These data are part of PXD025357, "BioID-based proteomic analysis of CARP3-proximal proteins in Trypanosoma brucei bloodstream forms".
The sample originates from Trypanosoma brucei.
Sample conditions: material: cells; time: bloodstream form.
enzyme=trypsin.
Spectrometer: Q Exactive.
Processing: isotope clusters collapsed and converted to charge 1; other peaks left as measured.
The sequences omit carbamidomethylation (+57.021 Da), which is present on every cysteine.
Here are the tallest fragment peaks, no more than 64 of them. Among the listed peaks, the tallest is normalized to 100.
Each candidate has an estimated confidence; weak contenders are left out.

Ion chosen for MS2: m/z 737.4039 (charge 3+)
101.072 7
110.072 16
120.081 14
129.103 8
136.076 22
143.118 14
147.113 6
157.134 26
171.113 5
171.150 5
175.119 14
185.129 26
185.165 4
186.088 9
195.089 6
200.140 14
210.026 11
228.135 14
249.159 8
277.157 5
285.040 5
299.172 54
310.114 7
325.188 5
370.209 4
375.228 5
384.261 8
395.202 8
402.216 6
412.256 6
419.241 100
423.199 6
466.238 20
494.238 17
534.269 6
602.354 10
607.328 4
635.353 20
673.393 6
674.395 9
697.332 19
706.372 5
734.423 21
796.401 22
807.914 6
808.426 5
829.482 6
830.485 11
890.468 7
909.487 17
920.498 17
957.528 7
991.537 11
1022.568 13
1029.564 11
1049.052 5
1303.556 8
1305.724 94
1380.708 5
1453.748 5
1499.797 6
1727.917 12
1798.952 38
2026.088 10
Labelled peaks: 175.119 = y1, 419.241 = y3, 534.269 = y4, 697.332 = y5, 796.401 = y6, 909.487 = y7, 1022.568 = y8, 1305.724 = y11, 1499.797 = y13, 807.914 = y14++, 1727.917 = y15, 1798.952 = y16, 2026.088 = y18, 185.129 = b2, 299.172 = b3, 412.256 = b4, 402.216 = y3-NH3, 157.134 = a2, 384.261 = a4, 186.088 = int AN, 195.089 = int GH, 200.140 = int NL-CO, 228.135 = int NL, 310.114 = int DGH, 370.209 = int ANLA, 423.199 = int IDGH, 110.072 = Imm-H, 120.081 = Imm-F, 136.076 = Imm-Y
Leading candidate: LANLAIDGHPSVLLVYDPFR (prob. 99%)
Modifications: none | Chemical formula: C103H160N26O28 | Monoisotopic mass: 2209.1895 Da | Bond coverage: 14 of 19 | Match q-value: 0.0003 | Species: Trypanosoma brucei | Precursor neutral mass: 2209.190 Da | Residues the ladder does not order: L1-A2, G8-H9, P10-V12, P18-F19